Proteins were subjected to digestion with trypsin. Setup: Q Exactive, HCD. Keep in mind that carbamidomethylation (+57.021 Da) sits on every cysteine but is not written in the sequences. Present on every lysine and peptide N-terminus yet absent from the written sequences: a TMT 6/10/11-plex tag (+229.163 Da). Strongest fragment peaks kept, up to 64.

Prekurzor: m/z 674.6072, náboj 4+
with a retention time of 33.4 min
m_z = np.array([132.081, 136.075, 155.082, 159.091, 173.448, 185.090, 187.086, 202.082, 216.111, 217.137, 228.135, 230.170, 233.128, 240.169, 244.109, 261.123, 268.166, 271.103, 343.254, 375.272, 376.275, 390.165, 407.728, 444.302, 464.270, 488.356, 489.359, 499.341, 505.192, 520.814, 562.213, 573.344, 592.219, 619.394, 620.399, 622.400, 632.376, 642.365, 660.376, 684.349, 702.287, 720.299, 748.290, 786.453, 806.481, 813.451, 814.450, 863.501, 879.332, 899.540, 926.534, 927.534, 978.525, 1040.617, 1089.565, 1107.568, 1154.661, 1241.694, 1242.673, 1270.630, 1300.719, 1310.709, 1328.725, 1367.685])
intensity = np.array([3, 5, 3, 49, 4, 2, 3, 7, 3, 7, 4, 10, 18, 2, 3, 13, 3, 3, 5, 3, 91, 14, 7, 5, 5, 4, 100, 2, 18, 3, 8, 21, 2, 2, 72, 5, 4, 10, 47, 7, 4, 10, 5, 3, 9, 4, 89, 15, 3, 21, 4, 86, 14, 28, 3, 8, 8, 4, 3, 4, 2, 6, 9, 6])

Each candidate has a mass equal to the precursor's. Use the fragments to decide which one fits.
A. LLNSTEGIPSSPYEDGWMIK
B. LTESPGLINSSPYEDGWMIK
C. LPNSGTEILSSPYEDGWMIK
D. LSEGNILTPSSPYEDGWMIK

Choice B, LTESPGLINSSPYEDGWMIK. Count of matched b and y ions: 14 for A, 20 for B, 14 for C and 14 for D.

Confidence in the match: very strong, 99%
Annotation: y2 (489.359), y1 (376.275), b6 (814.450), b7 (927.534), y3 (620.399), immonium W (159.091), b4 (660.376), b8 (1040.617), a7 (899.540), b3 (573.344), internal PYED (505.192), internal PY-CO (233.128), y5 (863.501), internal PYE (390.165), y6 (978.525), internal PY (261.123), b4-H2O (642.365), whole tag (230.170), b11 (1328.725), y4 (806.481), y7 (1107.568), b9 (1154.661), internal PYEDG (562.213), y9++ (684.349), internal NS (202.082), b11-H2O (1310.709), y9 (1367.685), internal PYEDGW (748.290), b1 (343.254), immonium Y (136.075), b2 (444.302), b10 (1241.694), y8 (1270.630), internal IN (228.135), internal PG (155.082), internal GW (244.109), a6 (786.453), y7-H2O (1089.565), internal PGL (268.166), internal GW-CO (216.111), internal SP (185.090)